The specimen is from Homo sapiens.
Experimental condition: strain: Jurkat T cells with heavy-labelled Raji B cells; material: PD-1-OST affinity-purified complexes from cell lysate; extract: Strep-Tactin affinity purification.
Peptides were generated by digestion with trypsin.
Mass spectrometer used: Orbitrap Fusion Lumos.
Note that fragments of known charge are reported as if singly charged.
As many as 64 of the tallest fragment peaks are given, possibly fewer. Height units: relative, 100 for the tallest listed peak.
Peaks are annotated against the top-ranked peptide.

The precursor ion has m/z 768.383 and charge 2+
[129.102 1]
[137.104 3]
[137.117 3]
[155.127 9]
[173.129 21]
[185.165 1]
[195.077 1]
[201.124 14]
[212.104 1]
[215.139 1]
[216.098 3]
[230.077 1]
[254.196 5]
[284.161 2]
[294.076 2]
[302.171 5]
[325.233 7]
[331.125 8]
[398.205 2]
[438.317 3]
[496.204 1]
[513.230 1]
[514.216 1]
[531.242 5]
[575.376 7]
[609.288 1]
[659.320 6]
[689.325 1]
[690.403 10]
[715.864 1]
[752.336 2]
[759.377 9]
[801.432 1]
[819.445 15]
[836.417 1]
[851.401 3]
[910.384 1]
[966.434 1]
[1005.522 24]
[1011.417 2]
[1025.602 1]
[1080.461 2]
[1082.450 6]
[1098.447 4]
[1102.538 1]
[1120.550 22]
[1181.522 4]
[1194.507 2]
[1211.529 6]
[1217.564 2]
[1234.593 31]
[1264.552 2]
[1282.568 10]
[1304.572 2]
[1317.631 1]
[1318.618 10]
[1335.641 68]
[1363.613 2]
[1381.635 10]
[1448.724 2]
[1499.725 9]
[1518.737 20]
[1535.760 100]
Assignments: 137.117 y1-H2O, 155.127 y1, 173.129 a2, 201.124 b2, 215.139 LT internal, 216.098 TN internal, 230.077 ND internal, 254.196 y2, 284.161 b3-H2O, 302.171 b3, 325.233 y3, 331.125 TND internal, 398.205 b4-H2O, 438.317 y4, 513.230 b5-H2O, 514.216 b5-NH3, 531.242 b5, 575.376 y5, 609.288 y10-NH3++, 659.320 y11-H2O++, 690.403 y6, 715.864 y12-H2O++, 759.377 prec-H2O++, 801.432 y7-H2O, 819.445 y7, 1005.522 y8, 1098.447 b9, 1102.538 y9-H2O, 1120.550 y9, 1194.507 b10-NH3, 1211.529 b10, 1217.564 y10-NH3, 1234.593 y10, 1264.552 b11-H2O, 1282.568 b11, 1317.631 y11-H2O, 1318.618 y11-NH3, 1335.641 y11, 1381.635 b12, 1448.724 y12, 1535.760 prec
Proposed peptides:
1. SLTNDWEDHLAVK(+8), probability 99%
Mods: a heavy SILAC label on K13
Molecular formula: C61[13C]6H102N16[15N]2O23
Calculated monoisotopic mass: 1534.7507 Da
Share of listed intensity explained: 87%
Bonds covered: 12 of 12
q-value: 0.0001
Observed mass: 1534.751 Da
Order not shown by the fragments: none